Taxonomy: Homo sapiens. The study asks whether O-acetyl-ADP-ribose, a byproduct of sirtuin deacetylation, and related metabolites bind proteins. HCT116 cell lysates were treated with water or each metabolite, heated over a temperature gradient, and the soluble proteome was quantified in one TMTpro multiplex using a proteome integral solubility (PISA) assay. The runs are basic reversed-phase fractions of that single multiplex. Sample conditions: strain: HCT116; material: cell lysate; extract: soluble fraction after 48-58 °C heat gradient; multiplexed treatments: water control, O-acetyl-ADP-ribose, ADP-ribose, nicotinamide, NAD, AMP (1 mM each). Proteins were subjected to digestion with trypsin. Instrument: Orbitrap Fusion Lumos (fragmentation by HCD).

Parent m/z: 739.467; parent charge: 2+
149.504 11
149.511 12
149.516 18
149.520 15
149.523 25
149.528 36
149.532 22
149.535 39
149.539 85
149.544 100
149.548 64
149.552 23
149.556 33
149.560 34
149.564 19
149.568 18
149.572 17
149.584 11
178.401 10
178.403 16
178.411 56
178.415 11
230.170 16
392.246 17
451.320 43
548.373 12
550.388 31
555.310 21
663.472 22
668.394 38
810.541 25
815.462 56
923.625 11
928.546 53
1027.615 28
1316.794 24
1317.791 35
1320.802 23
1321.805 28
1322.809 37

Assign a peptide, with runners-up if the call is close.
* (tmtpro)-SYLFIVK(tmtpro): 0.99

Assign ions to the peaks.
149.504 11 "unknown"
149.511 12 "unknown"
149.516 18 "unknown"
149.520 15 "unknown"
149.523 25 "unknown"
149.528 36 "unknown"
149.532 22 "unknown"
149.535 39 "unknown"
149.539 85 "unknown"
149.544 100 "unknown"
149.548 64 "unknown"
149.552 23 "unknown"
149.556 33 "unknown"
149.560 34 "unknown"
149.564 19 "unknown"
149.568 18 "unknown"
149.572 17 "unknown"
149.584 11 "unknown"
178.401 10 "unknown"
178.403 16 "unknown"
178.411 56 "unknown"
178.415 11 "unknown"
230.170 16 "unknown"
392.246 17 "b1"
451.320 43 "y1"
548.373 12 "unknown"
550.388 31 "y2"
555.310 21 "b2"
663.472 22 "y3"
668.394 38 "b3"
810.541 25 "y4"
815.462 56 "b4"
923.625 11 "y5"
928.546 53 "b5"
1027.615 28 "b6"
1316.794 24 "unknown"
1317.791 35 "unknown"
1320.802 23 "unknown"
1321.805 28 "unknown"
1322.809 37 "unknown"

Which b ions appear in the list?
b1, b2, b3, b4, b5 and b6.

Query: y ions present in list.
y1, y2, y3, y4 and y5.

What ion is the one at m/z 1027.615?
Peak at m/z 1027.615, assigned b6: the first 6 residues (SYLFIV), charge 1+.

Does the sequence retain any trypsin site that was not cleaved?
It has none.